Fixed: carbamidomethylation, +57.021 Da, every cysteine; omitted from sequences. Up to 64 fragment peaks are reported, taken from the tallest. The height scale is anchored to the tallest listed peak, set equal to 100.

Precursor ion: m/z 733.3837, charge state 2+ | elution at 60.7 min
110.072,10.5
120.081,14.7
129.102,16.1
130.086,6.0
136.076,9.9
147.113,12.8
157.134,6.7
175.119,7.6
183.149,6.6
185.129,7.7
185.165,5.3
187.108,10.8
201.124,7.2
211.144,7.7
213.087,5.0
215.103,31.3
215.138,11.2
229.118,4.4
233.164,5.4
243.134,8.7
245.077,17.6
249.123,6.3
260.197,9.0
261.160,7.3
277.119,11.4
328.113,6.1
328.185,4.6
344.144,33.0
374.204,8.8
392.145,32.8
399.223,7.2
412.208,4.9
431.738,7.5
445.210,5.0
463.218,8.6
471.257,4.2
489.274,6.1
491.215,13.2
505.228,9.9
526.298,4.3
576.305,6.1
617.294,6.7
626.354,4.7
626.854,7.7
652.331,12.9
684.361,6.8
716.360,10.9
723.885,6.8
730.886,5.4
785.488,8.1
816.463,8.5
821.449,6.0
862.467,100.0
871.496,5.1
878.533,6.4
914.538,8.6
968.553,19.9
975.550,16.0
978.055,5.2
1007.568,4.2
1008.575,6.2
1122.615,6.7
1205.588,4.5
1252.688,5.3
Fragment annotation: 147.113 (y1 +K); 652.331 (y5); 862.467 (y7 +PI); 431.738 (y7 2+); 975.550 (y8 +L); 1122.615 (y9 +F); 215.103 (b2 +VD); 344.144 (b3 +E); 491.215 (b4 +F); 129.102 (y1-H2O); 130.086 (y1-NH3); 471.257 (y4-H2O); 374.204 (y6-H2O 2+); 187.108 (a2); 463.218 (a4); 183.149 (int. LP-CO); 211.144 (int. LP); 233.164 (int. FL-CO); 245.077 (int. DE); 249.123 (int. EF-CO); 261.160 (int. FL); 277.119 (int. EF); 392.145 (int. DEF); 505.228 (int. DEFL); 617.294 (int. PIYS(+27.99)Q); 716.360 (int. PIYS(+27.99)QV); 120.081 (immonium F); 136.076 (immonium Y)
Possible sequences:
1. VDEFLPIYS(+27.99)QVK (confidence 85%)
2. other (confidence 15%)
Elemental formula: C69H104N14O21
Theoretical neutral mass: 1464.7500 Da
Error: +1.9 ppm
Explained intensity: 64%
Bonds covered: 6 of 11
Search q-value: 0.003
Measured neutral mass: 1464.753 Da
Order not fixed by the main ion series: V1-D2, P6-I7, Y8-V11

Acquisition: The sample was taken from Psylliodes chrysocephalus. Whole bodies of four females pooled, urea/thiourea extraction, chloroform/methanol precipitation, trypsin digestion in RapiGest, C18 StageTip cleanup; nano-LC reversed phase on Q Exactive HF, data-dependent top-10 HCD, label-free quantification in MaxQuant. The sample: material: whole body, adult females (pool of 4). Peptides were generated by digestion with trypsin. The peptide ions were fragmented by HCD.